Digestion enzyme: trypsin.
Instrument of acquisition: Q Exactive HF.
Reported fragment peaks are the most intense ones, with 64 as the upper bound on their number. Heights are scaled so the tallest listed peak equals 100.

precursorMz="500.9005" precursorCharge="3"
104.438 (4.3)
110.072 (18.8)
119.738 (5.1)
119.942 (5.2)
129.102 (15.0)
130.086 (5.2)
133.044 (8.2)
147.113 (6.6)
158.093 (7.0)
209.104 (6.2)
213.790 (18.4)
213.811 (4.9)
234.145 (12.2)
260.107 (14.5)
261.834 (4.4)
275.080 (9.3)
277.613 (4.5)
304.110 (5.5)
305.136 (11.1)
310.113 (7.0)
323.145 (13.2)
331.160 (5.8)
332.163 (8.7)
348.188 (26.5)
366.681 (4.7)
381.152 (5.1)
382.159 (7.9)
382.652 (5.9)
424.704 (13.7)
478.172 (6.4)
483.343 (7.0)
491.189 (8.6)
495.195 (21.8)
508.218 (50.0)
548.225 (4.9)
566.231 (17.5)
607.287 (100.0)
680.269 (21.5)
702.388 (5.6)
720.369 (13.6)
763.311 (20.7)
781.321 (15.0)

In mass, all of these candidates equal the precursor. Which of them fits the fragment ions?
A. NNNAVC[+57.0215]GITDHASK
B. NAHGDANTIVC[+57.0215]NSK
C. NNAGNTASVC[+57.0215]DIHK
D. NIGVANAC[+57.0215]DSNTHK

B, namely NAHGDANTIVC[+57.0215]NSK.

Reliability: very strong
Identified fragments:
- y1, 147.113
- y2, 234.145
- y3, 348.188
- y4, 508.218
- y5, 607.287
- y6, 720.369
- b3, 323.145
- b5, 495.195
- b6, 566.231
- b7, 680.269
- b8, 781.321
- y1-18, 129.102
- y1-17, 130.086
- y3-17, 331.160
- y4-17, 491.189
- b3-18, 305.136
- b5-17, 478.172
- b6-18, 548.225
- b8-18, 763.311
- b8-18(2+), 382.159
- b8-17(2+), 382.652
- a2, 158.093
- int. AH, 209.104
- int. VC[+57.0215], 260.107
- int. C[+57.0215]N, 275.080
- int. HGD, 310.113
- int. AHGD, 381.152
- Imm-H, 110.072
- Imm-C(cam), 133.044